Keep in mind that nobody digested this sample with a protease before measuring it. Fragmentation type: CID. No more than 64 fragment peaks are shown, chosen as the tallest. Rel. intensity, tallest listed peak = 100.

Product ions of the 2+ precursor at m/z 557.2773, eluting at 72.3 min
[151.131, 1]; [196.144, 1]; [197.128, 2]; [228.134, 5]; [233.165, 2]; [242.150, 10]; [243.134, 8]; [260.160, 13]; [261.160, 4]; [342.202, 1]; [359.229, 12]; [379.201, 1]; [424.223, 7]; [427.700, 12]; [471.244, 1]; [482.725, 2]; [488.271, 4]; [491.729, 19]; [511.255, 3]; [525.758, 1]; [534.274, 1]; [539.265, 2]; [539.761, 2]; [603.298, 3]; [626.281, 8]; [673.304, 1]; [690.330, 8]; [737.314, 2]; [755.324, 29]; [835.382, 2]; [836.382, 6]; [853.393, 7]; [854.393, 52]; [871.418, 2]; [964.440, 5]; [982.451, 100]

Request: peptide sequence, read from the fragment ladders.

Precursor m/z = 557.2773, charge = 2+, neutral mass = 1112.540 Da.

y series read C-terminus first; origin at water plus a proton (19.018):
y2 260.160: +241.142 = perhaps L/I + Q (order unknown)
y3 359.229: +99.069 = V
y4 488.271: +129.042 = E
y5 603.298: +115.027 = D
y6 690.330: +87.032 = S
y7 853.393: +163.063 = Y
Last y -> MH+ (whole peptide): 260.15 = perhaps F + L/I (order unknown)

Start at 1.007 (a proton) and follow the b series from the N-terminus:
b2 261.160: +260.153 = perhaps F + L/I (order unknown)
b3 424.223: +163.063 = Y
b4 511.255: +87.032 = S
b5 626.281: +115.026 = D
b6 755.324: +129.043 = E
b7 854.393: +99.069 = V
b8 982.451: +128.058 = Q
MH+ minus water minus the last b ion: 113.09 = L/I

So far the sequence reads (260.153 Da)YSDEVQL, with masses in place of the unread parts. Each L may be isoleucine.

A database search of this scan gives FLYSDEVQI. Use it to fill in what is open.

260.153: FL, 260.152 by calculation
The peptide's calculated mass is 1112.539 Da.

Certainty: high, 99%
Assigned peaks: 260.160 -> y2, 359.229 -> y3, 488.271 -> y4, 603.298 -> y5, 690.330 -> y6, 853.393 -> y7, 261.160 -> b2, 424.223 -> b3, 511.255 -> b4, 626.281 -> b5, 755.324 -> b6, 854.393 -> b7, 982.451 -> b8, 242.150 -> y2-H2O, 243.134 -> y2-NH3, 342.202 -> y3-NH3, 471.244 -> y4-NH3, 673.304 -> y6-NH3, 835.382 -> y7-H2O, 737.314 -> b6-H2O, 836.382 -> b7-H2O, 964.440 -> b8-H2O, 233.165 -> a2, 228.134 -> int VQ